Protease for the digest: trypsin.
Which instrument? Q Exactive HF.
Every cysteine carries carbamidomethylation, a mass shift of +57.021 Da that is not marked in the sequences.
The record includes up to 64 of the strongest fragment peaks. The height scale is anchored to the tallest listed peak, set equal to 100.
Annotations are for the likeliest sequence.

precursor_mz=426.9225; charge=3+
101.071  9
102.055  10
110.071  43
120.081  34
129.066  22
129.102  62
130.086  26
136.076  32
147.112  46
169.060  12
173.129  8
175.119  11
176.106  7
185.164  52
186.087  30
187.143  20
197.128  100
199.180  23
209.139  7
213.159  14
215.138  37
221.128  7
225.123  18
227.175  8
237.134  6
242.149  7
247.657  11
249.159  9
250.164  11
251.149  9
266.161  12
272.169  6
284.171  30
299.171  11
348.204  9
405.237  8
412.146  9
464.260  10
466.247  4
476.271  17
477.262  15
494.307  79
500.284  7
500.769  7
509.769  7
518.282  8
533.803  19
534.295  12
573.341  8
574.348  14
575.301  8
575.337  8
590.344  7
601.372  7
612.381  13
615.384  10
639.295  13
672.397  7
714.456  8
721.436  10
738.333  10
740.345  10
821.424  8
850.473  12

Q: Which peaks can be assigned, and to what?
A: 129.102 y1-H2O, 185.164 a2, 147.112 y1, 110.071 imm. H, 130.086 y1-NH3, 533.803 y10++, 477.262 y9++, 213.159 b2, 299.171 int. INA, 101.071 imm. Q, 405.237 y7++, 590.344 y11++, 672.397 y6

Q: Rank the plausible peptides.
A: VIIGSHQINAVK
Assignment confidence: 99%
Also possible: -

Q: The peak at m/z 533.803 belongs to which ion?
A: m/z 533.803 = y10++; the last 10 residues (IGSHQINAVK), charge 2+.

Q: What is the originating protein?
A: Protein farnesyltransferase subunit beta (A0A7M7QHA4), residues 383 to 394 (shared; other genes: 2).

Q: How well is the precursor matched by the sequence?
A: The deviation from the calculated m/z of 426.9225 is +0.1 ppm.